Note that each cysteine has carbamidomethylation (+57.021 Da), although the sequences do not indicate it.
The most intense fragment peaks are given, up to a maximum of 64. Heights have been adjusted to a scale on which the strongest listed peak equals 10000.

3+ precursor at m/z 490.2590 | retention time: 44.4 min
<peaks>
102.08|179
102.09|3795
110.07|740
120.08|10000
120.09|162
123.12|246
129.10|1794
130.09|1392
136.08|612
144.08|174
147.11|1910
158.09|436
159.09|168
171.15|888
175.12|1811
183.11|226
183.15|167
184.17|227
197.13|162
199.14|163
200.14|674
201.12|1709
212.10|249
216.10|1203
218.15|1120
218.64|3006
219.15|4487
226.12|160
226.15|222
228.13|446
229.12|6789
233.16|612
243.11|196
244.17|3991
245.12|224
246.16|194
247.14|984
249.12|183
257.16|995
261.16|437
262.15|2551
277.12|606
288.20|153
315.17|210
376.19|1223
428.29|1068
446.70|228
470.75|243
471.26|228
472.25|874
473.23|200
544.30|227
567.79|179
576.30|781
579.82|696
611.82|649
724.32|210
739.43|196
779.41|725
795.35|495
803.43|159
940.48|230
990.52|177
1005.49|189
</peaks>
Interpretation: FVAPNHEM[Oxidation]VPLAK - 0.99
Monoisotopic mass: 1467.7544 Da | Mass error: +0.5 ppm | Matched intensity: 44% | Bonds covered: 7 of 12 | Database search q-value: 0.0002 | Stretches of unproven order: F1-V2, P4-N5, E7-V9, P10-L11
Peak assignments: 110.07 -> imm. H, 120.08 -> imm. F, 129.10 -> y1-H2O, 130.09 -> y1-NH3, 147.11 -> y1, 200.14 -> y2-H2O, 201.12 -> y2-NH3, 218.15 -> y2, 219.15 -> a2, 247.14 -> b2, 428.29 -> y4, 470.75 -> y8(2+), 544.30 -> y10-CH4SO(2+), 567.79 -> y10-NH3(2+), 576.30 -> y10(2+), 579.82 -> y11-CH4SO(2+), 611.82 -> y11(2+), 739.43 -> y7-CH4SO, 803.43 -> y7

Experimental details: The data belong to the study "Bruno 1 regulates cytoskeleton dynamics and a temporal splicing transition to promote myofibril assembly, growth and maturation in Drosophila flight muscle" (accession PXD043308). The specimen is from Drosophila melanogaster. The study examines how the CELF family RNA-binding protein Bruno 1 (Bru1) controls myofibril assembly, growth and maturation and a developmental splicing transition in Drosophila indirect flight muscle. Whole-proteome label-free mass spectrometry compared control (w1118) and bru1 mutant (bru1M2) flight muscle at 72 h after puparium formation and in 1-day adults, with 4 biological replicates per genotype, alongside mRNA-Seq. The sample: material: flight muscle. The digesting enzyme was trypsin. Instrument: Q Exactive HF, HCD.